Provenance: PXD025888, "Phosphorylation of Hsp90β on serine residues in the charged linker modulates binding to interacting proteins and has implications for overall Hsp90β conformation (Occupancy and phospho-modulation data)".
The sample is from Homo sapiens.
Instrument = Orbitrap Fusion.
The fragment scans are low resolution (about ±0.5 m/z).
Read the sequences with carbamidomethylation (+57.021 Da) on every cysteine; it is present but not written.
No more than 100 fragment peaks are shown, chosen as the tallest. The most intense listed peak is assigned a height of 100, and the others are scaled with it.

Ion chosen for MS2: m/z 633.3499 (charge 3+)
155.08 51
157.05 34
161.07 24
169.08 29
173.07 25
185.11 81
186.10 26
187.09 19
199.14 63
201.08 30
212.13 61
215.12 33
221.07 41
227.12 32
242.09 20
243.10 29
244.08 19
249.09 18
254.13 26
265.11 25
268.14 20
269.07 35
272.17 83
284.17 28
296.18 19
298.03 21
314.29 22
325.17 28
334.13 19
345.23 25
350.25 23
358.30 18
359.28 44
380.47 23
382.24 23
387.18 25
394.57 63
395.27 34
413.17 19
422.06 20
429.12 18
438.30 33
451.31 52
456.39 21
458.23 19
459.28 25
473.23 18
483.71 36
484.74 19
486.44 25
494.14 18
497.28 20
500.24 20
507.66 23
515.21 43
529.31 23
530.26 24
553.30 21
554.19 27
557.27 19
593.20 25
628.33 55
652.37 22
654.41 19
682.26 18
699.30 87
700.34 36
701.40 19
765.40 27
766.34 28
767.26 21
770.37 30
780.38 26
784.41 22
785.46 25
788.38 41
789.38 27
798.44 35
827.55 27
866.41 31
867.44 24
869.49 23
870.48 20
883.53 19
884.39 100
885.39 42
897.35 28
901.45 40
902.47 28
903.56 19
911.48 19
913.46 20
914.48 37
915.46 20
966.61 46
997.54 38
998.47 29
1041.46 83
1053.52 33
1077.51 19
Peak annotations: 185.11 y1, 272.17 y2, 387.18 y3, 515.21 y4, 628.33 y5, 699.30 y6, 884.39 y8, 997.54 y9, 359.28 b6++, 788.38 b7, 901.45 b8, 451.31 b8++, 254.13 y2-H2O, 500.24 b4-H2O, 770.37 b7-H2O, 700.34 y6 isotope, 789.38 b7 isotope, 885.39 y8 isotope, 902.47 b8 isotope, 998.47 y9 isotope
What it could be:
#1 K(+8.01)LMHQAALLGQALQDSR(+10.01), 0.99
Modified residues: a heavy SILAC label on K1 and a heavy SILAC label on R17 | Chemical formula: C68[13C]12H138N20[15N]6O24S | Calculated monoisotopic mass: 1897.0323 Da | Error: -2.3 ppm | Matched intensity: 30% | Cleavages seen: 10 of 16 | Protein match: Thioredoxin reductase 1, cytoplasmic (TXNRD1, Q16881) | Residues: 218-234 | Measured neutral mass: 1897.028 Da | Residues the ladder does not order: K1-A6, G10-Q11